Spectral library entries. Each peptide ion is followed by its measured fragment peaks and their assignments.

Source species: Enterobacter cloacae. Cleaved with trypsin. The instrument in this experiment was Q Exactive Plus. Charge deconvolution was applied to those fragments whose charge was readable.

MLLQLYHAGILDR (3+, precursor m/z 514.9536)
    110.072  12.6% = imm. H
    120.081  35.4%
    129.103  12.5%
    131.118  5.1%
    133.043  6.1%
    136.076  13.9% = imm. Y
    143.118  5.5%
    147.113  5.5%
    166.087  16.7%
    172.116  20.2%
    173.092  11.7%
    173.129  7.7%
    175.119  39.4% = y1
    197.129  18.7%
    199.181  6.9%
    201.088  6.7%
    201.122  7.5%
    217.082  6.5%
    217.137  58.1% = a2
    225.123  21.1%
    226.118  6.7%
    227.176  4.9%
    229.100  6.7%
    242.150  22.6% = int AGI
    244.130  5.2%
    245.132  15.3% = b2
    246.157  4.7%
    253.119  12.7%
    283.144  4.9%
    288.119  10.4%
    333.189  9.0%
    340.152  12.1%
    355.234  11.6% = int LLQ
    374.216  8.8%
    397.173  31.8%
    403.230  5.2% = y3
    420.222  41.9%
    450.237  10.2%
    468.247  22.3%
    479.265  4.8%
    482.244  4.9%
    496.243  7.4%
    503.258  22.8%
    533.305  100.0%
    569.259  4.6%
    573.337  21.8% = y5
    584.320  7.7% = y10-H2O^2+
    587.268  5.5%
    616.342  30.9%
    632.364  6.6%
    644.373  33.5% = y6
    689.396  9.0%
    717.456  5.0%
    729.426  31.9%
    781.433  49.8% = y7
    807.434  4.7%
    860.471  11.5%
    944.496  42.2% = y8
    957.521  20.5%
    1057.578  35.7% = y9
    1168.618  29.0% = y10-NH3
    1185.638  10.3% = y10
    1298.728  21.8% = y11
    1411.804  6.6% = y12
Probability: 99%

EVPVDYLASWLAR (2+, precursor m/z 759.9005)
    120.081  6.5%
    127.087  5.9%
    129.103  3.1%
    136.076  6.0% = imm. Y
    157.134  2.1% = int LA-CO
    159.092  2.7% = imm. W
    169.134  52.5% = int VP-CO
    173.092  4.4%
    175.119  13.0% = y1
    183.113  7.7%
    185.129  2.2% = int LA
    197.129  26.3% = int VP
    201.124  29.8% = a2
    211.108  3.3% = b2-H2O
    213.087  2.1%
    213.160  2.0%
    215.139  2.8%
    221.129  7.2%
    229.118  6.9% = b2
    233.165  2.4%
    240.171  4.1%
    246.157  6.5% = y2
    272.160  5.8% = int LAS
    299.062  2.3%
    308.159  2.8% = b3-H2O
    312.156  51.9% = int PVD
    326.172  2.2% = b3
    359.240  3.5% = y3
    404.229  2.7%
    447.224  12.3%
    475.219  18.6% = int PVDY
    517.285  2.2%
    522.256  3.5% = b5-H2O
    545.320  7.4% = y4
    560.311  5.0%
    588.303  5.8% = int PVDYL
    616.359  5.4%
    632.351  27.4% = y5
    659.343  3.7% = int PVDYLA
    686.355  2.2%
    689.361  3.4%
    695.346  3.4%
    703.390  62.5% = y6
    746.418  2.5%
    790.409  2.9%
    816.475  42.7% = y7
    828.437  16.2%
    849.407  2.6%
    861.442  2.3%
    903.489  4.2%
    908.443  2.2%
    941.510  2.0%
    979.538  37.8% = y8
    990.475  2.6%
    1002.568  2.6%
    1037.482  2.8%
    1047.510  9.1%
    1054.592  2.2%
    1094.564  100.0% = y9
    1133.609  4.5%
    1160.593  3.0%
    1193.632  25.8% = y10
    1272.674  2.3% = y11-H2O
    1290.686  78.7% = y11
Probability: 99%

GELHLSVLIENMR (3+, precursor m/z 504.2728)
    110.072  9.0% = imm. H
    120.081  10.0%
    129.103  4.1%
    136.076  6.2%
    149.045  10.1%
    150.045  2.4%
    157.134  4.8%
    158.093  3.3% = y1-NH3
    159.092  2.3%
    167.056  26.5%
    168.056  6.9%
    175.120  15.4% = y1
    199.181  8.0%
    201.124  3.7% = int LS
    215.140  3.7% = int EL-CO
    233.606  2.0%
    239.095  6.5%
    243.134  2.6% = int EL
    246.128  2.0%
    251.151  5.7% = int LH
    272.173  5.0%
    281.050  9.4%
    289.135  3.5% = y2-NH3
    299.061  100.0%
    306.161  4.5% = y2
    312.179  1.9%
    344.978  7.5%
    345.976  11.4%
    359.029  6.5%
    360.029  12.1%
    403.178  4.3% = y3-NH3
    409.220  3.3% = a4
    415.038  8.3%
    416.037  30.9%
    418.997  9.6%
    420.203  24.5% = y3
    434.236  3.0%
    437.215  6.8% = b4
    491.264  1.9%
    522.305  5.7%
    531.236  7.8% = y4-H2O
    532.226  4.0%
    539.331  1.9%
    549.246  67.6% = y4
    550.307  4.6%
    593.356  2.1%
    605.307  6.9%
    619.322  10.8% = b6-H2O
    623.318  1.9%
    634.354  4.6%
    637.332  15.2% = b6
    645.308  2.4% = y5-NH3
    652.419  4.5%
    662.330  57.6% = y5
    690.395  2.5%
    708.406  12.2% = a7
    718.391  28.9% = b7-H2O
    736.400  24.5% = b7
    750.407  2.8%
    765.496  3.3%
    775.415  11.9% = y6
    821.490  6.3% = a8
    831.474  3.8% = b8-H2O
    849.484  19.8% = b8
Probability: 99%